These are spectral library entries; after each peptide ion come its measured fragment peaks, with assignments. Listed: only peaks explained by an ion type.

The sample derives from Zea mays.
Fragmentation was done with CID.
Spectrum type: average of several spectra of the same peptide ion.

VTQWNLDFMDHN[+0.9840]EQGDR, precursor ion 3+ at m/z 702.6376
m/z=311.162 | h=5 | ion=b(3)-H2O+
m/z=475.216 | h=9 | ion=y(4)+
m/z=515.256 | h=5 | ion=b(4)+
m/z=529.239 | h=4 | ion=internal-WNLD
m/z=551.706 | h=5 | ion=y(9)++
m/z=552.211 | h=5 | ion=y(9)++ iso1
m/z=604.261 | h=8 | ion=y(5)+
m/z=625.242 | h=24 | ion=y(10)++
m/z=635.918 | h=12 | ion=y(15)+++
m/z=669.608 | h=21 | ion=y(16)+++
m/z=682.753 | h=11 | ion=y(11)++
m/z=694.302 | h=5 | ion=b(11)++
m/z=696.628 | h=6 | ion=prec-H2O+++
m/z=696.946 | h=9 | ion=prec-NH3+++
m/z=697.281 | h=14 | ion=prec-NH3+++ iso1
m/z=719.287 | h=12 | ion=y(6)+
m/z=739.292 | h=14 | ion=y(12)++
m/z=743.314 | h=8 | ion=b(12)-NH3++
m/z=787.799 | h=5 | ion=y(13)-NH3++
m/z=796.313 | h=43 | ion=y(13)++
m/z=856.347 | h=15 | ion=y(7)+
m/z=889.352 | h=100 | ion=y(14)++
m/z=944.879 | h=22 | ion=y(15)-NH3++
m/z=953.392 | h=32 | ion=y(15)++
m/z=971.386 | h=4 | ion=y(8)+
m/z=1003.902 | h=9 | ion=y(16)++
m/z=1004.397 | h=19 | ion=y(16)++ iso1
Estimated confidence: firm, 98%

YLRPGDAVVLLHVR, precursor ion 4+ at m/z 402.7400
m/z=249.154 | h=5 | ion=a(2)+
m/z=274.189 | h=13 | ion=y(2)+
m/z=364.234 | h=3 | ion=internal-LLH
m/z=368.740 | h=5 | ion=y(6)++
m/z=394.215 | h=19 | ion=y(3)-NH3+
m/z=411.238 | h=71 | ion=y(3)+
m/z=424.257 | h=5 | ion=internal-LRPG
m/z=426.205 | h=30 | ion=internal-RPGD
m/z=433.258 | h=11 | ion=b(3)+
m/z=507.290 | h=3 | ion=y(4)-NH3+
m/z=524.323 | h=100 | ion=y(4)+
m/z=587.329 | h=5 | ion=b(5)+
m/z=620.379 | h=10 | ion=y(5)-NH3+
m/z=637.407 | h=83 | ion=y(5)+
m/z=638.401 | h=29 | ion=y(5)+ iso1
m/z=685.329 | h=5 | ion=b(6)-NH3+
m/z=702.345 | h=21 | ion=b(6)+
m/z=719.433 | h=8 | ion=y(6)-NH3+
m/z=736.470 | h=74 | ion=y(6)+
m/z=773.382 | h=31 | ion=b(7)+
m/z=835.544 | h=4 | ion=y(7)+
m/z=844.457 | h=7 | ion=a(8)+
m/z=872.452 | h=11 | ion=b(8)+
Estimated confidence: firm, 99%

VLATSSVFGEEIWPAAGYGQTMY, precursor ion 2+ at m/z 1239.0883
m/z=414.161 | h=7 | ion=y(3)+
m/z=454.255 | h=3 | ion=b(5)-H2O+
m/z=542.213 | h=4 | ion=y(4)+
m/z=582.221 | h=5 | ion=y(5)-NH3+
m/z=599.242 | h=11 | ion=y(5)+
m/z=640.356 | h=13 | ion=b(7)-H2O+
m/z=658.369 | h=16 | ion=b(7)+
m/z=762.306 | h=10 | ion=y(6)+
m/z=805.432 | h=10 | ion=b(8)+
m/z=819.324 | h=30 | ion=y(7)+
m/z=862.464 | h=6 | ion=b(9)+
m/z=890.360 | h=15 | ion=y(8)+
m/z=961.394 | h=5 | ion=y(9)+
m/z=973.481 | h=3 | ion=b(10)-H2O+
m/z=991.500 | h=15 | ion=b(10)+
m/z=1041.423 | h=6 | ion=y(10)-NH3+
m/z=1058.447 | h=100 | ion=y(10)+
m/z=1120.538 | h=14 | ion=b(11)+
m/z=1215.587 | h=5 | ion=b(12)-H2O+
m/z=1233.624 | h=32 | ion=b(12)+
m/z=1244.519 | h=24 | ion=y(11)+
m/z=1357.620 | h=4 | ion=y(12)+
m/z=1401.692 | h=6 | ion=b(13)-H2O+
m/z=1419.697 | h=20 | ion=b(13)+
m/z=1587.780 | h=2 | ion=b(15)+
m/z=1658.820 | h=3 | ion=b(16)+
Estimated confidence: firm, 99%

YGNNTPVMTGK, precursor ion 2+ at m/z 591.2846
m/z=186.121 | h=8 | ion=y(2)-H2O+
m/z=305.177 | h=22 | ion=y(3)+
m/z=307.132 | h=7 | ion=a(3)+
m/z=412.214 | h=5 | ion=internal-NTPV
m/z=436.214 | h=24 | ion=y(4)+
m/z=449.168 | h=8 | ion=b(4)+
m/z=472.226 | h=7 | ion=y(9)-H2O++
m/z=486.230 | h=6 | ion=internal-PVMTG
m/z=533.183 | h=11 | ion=b(5)-NH3+
m/z=550.236 | h=6 | ion=b(5)+
m/z=582.270 | h=12 | ion=prec-H2O++
m/z=582.777 | h=14 | ion=prec-NH3++
m/z=632.333 | h=100 | ion=y(6)+
m/z=647.281 | h=14 | ion=b(6)+
m/z=733.381 | h=26 | ion=y(7)+
m/z=746.340 | h=5 | ion=b(7)+
m/z=847.430 | h=12 | ion=y(8)+
m/z=848.420 | h=9 | ion=y(8)+ iso1
m/z=944.447 | h=5 | ion=y(9)-NH3+
m/z=961.467 | h=8 | ion=y(9)+
m/z=1001.459 | h=9 | ion=y(10)-NH3+
m/z=1018.488 | h=26 | ion=y(10)+
Estimated confidence: firm, 99%